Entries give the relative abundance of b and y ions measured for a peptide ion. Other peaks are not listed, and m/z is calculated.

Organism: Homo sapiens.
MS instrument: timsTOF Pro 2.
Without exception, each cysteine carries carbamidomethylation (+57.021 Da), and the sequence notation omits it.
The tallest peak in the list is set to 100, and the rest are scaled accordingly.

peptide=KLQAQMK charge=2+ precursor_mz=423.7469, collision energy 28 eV
pic 477.2490 / 100 "y4"
pic 605.3076 / 85 "y5"
pic 718.3916 / 60 "y6"
pic 278.1533 / 50 "y2"
pic 406.2119 / 45 "y3"
pic 370.2449 / 30 "b3"
pic 569.3406 / 27 "b5"
pic 441.2820 / 26 "b4"
pic 242.1863 / 15 "b2"
pic 700.3810 / 12 "b6"

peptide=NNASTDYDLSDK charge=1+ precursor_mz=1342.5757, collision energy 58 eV
pic 577.2828 / 100 "y5"
pic 994.4113 / 87 "b9"
pic 1196.4702 / 75 "b11"
pic 766.3002 / 74 "b7"
pic 881.3271 / 70 "b8"
pic 740.3461 / 65 "y6"
pic 1043.4528 / 39 "y9"
pic 855.3730 / 36 "y7"
pic 1081.4432 / 36 "b10"
pic 462.2558 / 30 "y4"
pic 603.2369 / 30 "b6"
pic 1114.4899 / 29 "y10"
pic 956.4207 / 17 "y8"

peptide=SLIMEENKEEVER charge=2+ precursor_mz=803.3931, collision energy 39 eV
pic 703.3331 / 100 "b6"
pic 445.2479 / 74 "b4"
pic 789.4101 / 63 "y6"
pic 661.3151 / 62 "y5"
pic 314.2074 / 59 "b3"
pic 903.4531 / 55 "y7"
pic 1161.5382 / 55 "y9"
pic 1292.5787 / 46 "y10"
pic 574.2905 / 36 "b5"
pic 201.1234 / 35 "b2"
pic 304.1616 / 35 "y2"
pic 403.2299 / 27 "y3"
pic 532.2725 / 25 "y4"
pic 1203.5562 / 23 "b10"
pic 1032.4956 / 22 "y8"
pic 1074.5135 / 11 "b9"
pic 1405.6627 / 11 "y11"
pic 945.4710 / 10 "b8"
pic 1431.6672 / 10 "b12"

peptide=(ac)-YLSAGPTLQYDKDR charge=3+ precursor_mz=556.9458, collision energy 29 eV
pic 469.2405 / 100 "y7^2"
pic 418.2408 / 62 "y3"
pic 675.8361 / 39 "y12^2"
pic 319.1652 / 30 "b2"
pic 1350.6648 / 12 "y12"

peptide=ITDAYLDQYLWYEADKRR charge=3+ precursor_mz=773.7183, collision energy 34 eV
pic 401.2031 / 100 "b4"
pic 764.3888 / 97 "y11^2"
pic 959.9760 / 88 "y14^2"
pic 1053.0079 / 85 "y16^2"
pic 878.4443 / 69 "y13^2"
pic 1103.5319 / 68 "y17^2"
pic 937.4850 / 66 "y7"
pic 618.8278 / 60 "y9^2"
pic 469.2462 / 56 "y7^2"
pic 821.9023 / 54 "y12^2"
pic 774.4217 / 47 "y6"
pic 564.2664 / 46 "b5"
pic 995.4945 / 45 "y15^2"
pic 330.1660 / 39 "b3"
pic 562.2858 / 39 "y8^2"
pic 459.3150 / 36 "y3"
pic 700.3595 / 22 "y10^2"
pic 645.3791 / 20 "y5"
pic 677.3505 / 9 "b6"

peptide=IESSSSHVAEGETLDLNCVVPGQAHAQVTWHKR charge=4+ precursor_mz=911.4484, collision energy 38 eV
pic 965.4283 / 100 "b18^2"
pic 857.4684 / 82 "y15^2"
pic 1373.1799 / 72 "y24^2"
pic 771.8495 / 64 "b15^2"
pic 807.9342 / 59 "y14^2"
pic 937.4838 / 56 "y16^2"
pic 1162.6228 / 54 "y9"
pic 1515.7927 / 53 "y13"
pic 758.4000 / 52 "y13^2"
pic 994.5052 / 52 "y17^2"
pic 607.2702 / 49 "b12^2"
pic 626.3521 / 48 "y4"
pic 1014.9626 / 48 "b19^2"
pic 728.3210 / 45 "b7"
pic 440.2728 / 42 "y3"
pic 1213.5331 / 42 "b12"
pic 827.3893 / 41 "b8"
pic 828.3916 / 41 "b16^2"
pic 885.4130 / 28 "b17^2"
pic 657.7941 / 26 "b13^2"
pic 1051.0472 / 26 "y18^2"
pic 727.3998 / 24 "y5"
pic 1427.6649 / 24 "b14"
pic 709.8737 / 23 "y12^2"
pic 1025.5640 / 14 "y8"
pic 898.4265 / 12 "b9"
pic 504.2300 / 11 "b5"
pic 1084.4906 / 11 "b11"
pic 1108.5607 / 11 "y19^2"
pic 1314.5808 / 11 "b13"
pic 1542.6918 / 11 "b15"

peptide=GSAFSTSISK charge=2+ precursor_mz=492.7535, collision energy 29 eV
pic 622.3406 / 100 "y6"
pic 535.3086 / 29 "y5"
pic 234.1448 / 27 "y2"
pic 347.2289 / 19 "y3"
pic 769.4091 / 18 "y7"
pic 434.2609 / 17 "y4"
pic 840.4462 / 3 "y8"

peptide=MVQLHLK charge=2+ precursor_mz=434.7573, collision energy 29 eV
pic 231.1162 / 100 "b2"
pic 359.1747 / 93 "b3"
pic 737.4669 / 83 "y6"
pic 397.2558 / 66 "y3"
pic 260.1969 / 59 "y2"
pic 638.3984 / 41 "y5"